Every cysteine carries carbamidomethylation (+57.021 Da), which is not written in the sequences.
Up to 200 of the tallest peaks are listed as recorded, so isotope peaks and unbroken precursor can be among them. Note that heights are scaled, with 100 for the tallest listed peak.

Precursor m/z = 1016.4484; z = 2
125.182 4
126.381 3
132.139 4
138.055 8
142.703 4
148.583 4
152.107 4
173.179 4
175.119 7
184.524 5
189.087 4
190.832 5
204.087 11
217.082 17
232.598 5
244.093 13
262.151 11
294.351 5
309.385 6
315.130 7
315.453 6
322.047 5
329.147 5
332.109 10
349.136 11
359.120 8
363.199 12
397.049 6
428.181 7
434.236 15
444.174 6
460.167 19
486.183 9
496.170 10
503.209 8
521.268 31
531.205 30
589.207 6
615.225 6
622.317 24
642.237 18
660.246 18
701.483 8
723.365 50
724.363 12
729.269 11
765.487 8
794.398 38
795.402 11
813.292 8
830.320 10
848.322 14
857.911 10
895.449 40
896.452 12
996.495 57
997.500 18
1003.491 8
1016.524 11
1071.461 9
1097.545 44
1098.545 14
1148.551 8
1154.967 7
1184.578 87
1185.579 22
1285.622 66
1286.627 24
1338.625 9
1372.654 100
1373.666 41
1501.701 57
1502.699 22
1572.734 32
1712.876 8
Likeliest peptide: TDDQAESTSTTTATTSATSR
Reliability: very high
Mods: none; Chemical formula: C77H130N24O40; Calculated mass: 2030.8876 Da; Share of listed intensity explained: 82%; Backbone bonds with an ion: 18 of 19; Measured neutral mass: 2030.882 Da; Stretches of unproven order: T1-D2
Fragment annotation: [(175.12, "y1+"), (189.09, "a2+"), (217.08, "b2+"), (244.09, "int DQ"), (262.15, "y2+"), (315.13, "int DQA"), (329.15, "int QAE"), (332.11, "b3+"), (359.12, "int DDQ"), (363.20, "y3+"), (434.24, "y4+"), (444.17, "int DQAE"), (460.17, "b4+"), (503.21, "a5+"), (521.27, "y5+"), (531.21, "b5+"), (622.32, "y6+"), (642.24, "b6-H2O+"), (660.25, "b6+"), (723.37, "y7+"), (724.36, "y7+ 13C"), (729.27, "b7-H2O+"), (794.40, "y8+"), (795.40, "y8+ 13C"), (830.32, "b8-H2O+"), (848.32, "b8+"), (895.45, "y9+"), (896.45, "y9+ 13C"), (996.50, "y10+"), (997.50, "y10+ 13C"), (1097.55, "y11+"), (1098.55, "y11+ 13C"), (1184.58, "y12+"), (1185.58, "y12+ 13C"), (1285.62, "y13+"), (1286.63, "y13+ 13C"), (1372.65, "y14+"), (1373.67, "y14+ 13C"), (1501.70, "y15+"), (1502.70, "y15+ 13C"), (1572.73, "y16+")]

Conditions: Recorded for this sample: organism: Lactiplantibacillus plantarum; strain: PCM 2675; material: extracellular vesicles; medium: MRS agar. Cleaved with trypsin. The instrument in this experiment was Q Exactive HF.